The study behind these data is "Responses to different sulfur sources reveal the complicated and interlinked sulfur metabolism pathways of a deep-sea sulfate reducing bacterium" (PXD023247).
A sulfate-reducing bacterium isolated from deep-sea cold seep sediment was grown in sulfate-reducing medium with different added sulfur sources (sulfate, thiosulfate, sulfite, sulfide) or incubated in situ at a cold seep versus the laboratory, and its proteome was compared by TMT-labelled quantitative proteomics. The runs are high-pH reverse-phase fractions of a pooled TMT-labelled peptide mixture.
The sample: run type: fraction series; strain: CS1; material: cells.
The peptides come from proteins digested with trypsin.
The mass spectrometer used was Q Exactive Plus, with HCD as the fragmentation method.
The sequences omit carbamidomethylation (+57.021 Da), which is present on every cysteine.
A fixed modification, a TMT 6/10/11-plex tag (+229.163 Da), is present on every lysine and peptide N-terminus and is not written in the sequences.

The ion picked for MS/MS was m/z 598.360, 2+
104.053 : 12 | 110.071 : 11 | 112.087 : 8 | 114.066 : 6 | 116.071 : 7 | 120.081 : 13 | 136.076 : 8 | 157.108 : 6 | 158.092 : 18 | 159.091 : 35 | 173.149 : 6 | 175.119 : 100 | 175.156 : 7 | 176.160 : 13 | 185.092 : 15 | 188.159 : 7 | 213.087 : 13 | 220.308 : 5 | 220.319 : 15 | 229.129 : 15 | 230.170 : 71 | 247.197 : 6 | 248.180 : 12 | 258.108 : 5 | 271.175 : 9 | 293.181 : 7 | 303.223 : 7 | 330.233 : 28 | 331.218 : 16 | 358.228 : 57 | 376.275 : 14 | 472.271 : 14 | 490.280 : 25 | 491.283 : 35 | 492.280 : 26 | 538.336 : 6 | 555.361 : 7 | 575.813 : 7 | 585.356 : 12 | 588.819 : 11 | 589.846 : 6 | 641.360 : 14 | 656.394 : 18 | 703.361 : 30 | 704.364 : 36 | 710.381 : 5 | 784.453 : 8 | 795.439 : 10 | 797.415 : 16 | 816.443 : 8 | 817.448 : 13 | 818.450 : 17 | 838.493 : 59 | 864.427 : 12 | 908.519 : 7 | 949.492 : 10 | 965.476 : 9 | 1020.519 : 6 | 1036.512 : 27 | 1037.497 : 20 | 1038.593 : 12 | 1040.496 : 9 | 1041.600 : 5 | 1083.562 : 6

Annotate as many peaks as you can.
{"175.119": "y1", "555.361": "y5", "838.493": "y7", "358.228": "b1", "641.360": "b3", "795.439": "b5", "908.519": "b6", "157.108": "y1-H2O", "158.092": "y1-NH3", "271.175": "y2-NH3", "538.336": "y5-NH3", "330.233": "a1", "589.846": "p-NH3++", "112.087": "immonium R-NH3", "159.091": "immonium W", "230.170": "cleaved tag"}

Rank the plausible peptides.
QPWPGILR
Confidence: highly likely

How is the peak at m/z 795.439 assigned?
At m/z 795.439: b5, corresponding to the first 5 residues (QPWPG), charge 1+.

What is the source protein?
Acetyl-coenzyme A synthetase (acs, A0ABX6NI47), residues 478 to 485.

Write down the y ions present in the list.
y1, y5 and y7.

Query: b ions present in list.
b1, b3, b5 and b6.